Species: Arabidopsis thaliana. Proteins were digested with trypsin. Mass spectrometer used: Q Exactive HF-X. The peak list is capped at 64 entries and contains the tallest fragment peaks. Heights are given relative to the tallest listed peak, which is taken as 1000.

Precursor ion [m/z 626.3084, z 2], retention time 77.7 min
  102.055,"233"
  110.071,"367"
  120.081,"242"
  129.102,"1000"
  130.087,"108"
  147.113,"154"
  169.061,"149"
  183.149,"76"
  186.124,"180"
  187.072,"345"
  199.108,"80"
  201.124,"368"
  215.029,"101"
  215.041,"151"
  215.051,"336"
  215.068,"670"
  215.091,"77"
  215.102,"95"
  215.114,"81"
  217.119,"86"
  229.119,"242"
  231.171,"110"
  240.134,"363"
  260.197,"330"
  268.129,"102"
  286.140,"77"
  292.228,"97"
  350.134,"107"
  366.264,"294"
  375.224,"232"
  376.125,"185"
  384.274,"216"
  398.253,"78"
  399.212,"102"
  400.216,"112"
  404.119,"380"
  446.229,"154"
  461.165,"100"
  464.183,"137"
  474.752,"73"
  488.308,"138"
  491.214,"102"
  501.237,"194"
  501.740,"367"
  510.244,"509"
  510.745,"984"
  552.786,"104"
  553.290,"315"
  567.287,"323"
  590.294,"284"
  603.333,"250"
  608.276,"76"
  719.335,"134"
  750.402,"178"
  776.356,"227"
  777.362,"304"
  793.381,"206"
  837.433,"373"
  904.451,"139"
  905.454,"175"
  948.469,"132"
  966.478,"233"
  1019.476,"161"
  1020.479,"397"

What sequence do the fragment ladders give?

The precursor ion (m/z 626.3084, charge 2+) has a neutral mass of 1250.602 Da.

In the y series, reading runs from the C-terminus and begins at water plus a proton (19.018):
y1 147.113: +128.095 = K
y2 260.197: +113.084 = L/I
y3 375.224: +115.027 = D
y4 488.308: +113.084 = L/I
y5 603.333: +115.025 = D
y6 750.402: +147.069 = F
y7 837.433: +87.031 = S
y8 966.478: +129.045 = E
From the last y ion up to MH+: 285.13 = tentatively E + R, or V + W, order unknown

Reading the b ions from the N-terminus, with a proton (1.007) as the start:
b 187.072: +186.065 = tentatively W, or A + D, or E + G, order unknown
b 286.140: +99.068 = V

Partial sequence: <186.065>VESFDLDLK. I and L are not distinguished.

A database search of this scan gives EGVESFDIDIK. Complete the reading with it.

EG accounts for the 186.065 gap (calc. 186.064).
Its calculated mass is 1250.603 Da, and the precursor gives 1250.602.

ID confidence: 0.99
Peak identities:
m/z 102.055: a1
m/z 120.081: imm F
m/z 129.102: y1-H2O
m/z 130.087: y1-NH3
m/z 147.113: y1
m/z 169.061: b2-H2O
m/z 187.072: b2
m/z 260.197: y2
m/z 268.129: b3-H2O
m/z 286.140: b3
m/z 350.134: int(SFD)
m/z 375.224: y3
m/z 488.308: y4
m/z 491.214: int(FDID)
m/z 552.786: y10-H2O++
m/z 603.333: y5
m/z 750.402: y6
m/z 837.433: y7
m/z 948.469: y8-H2O
m/z 966.478: y8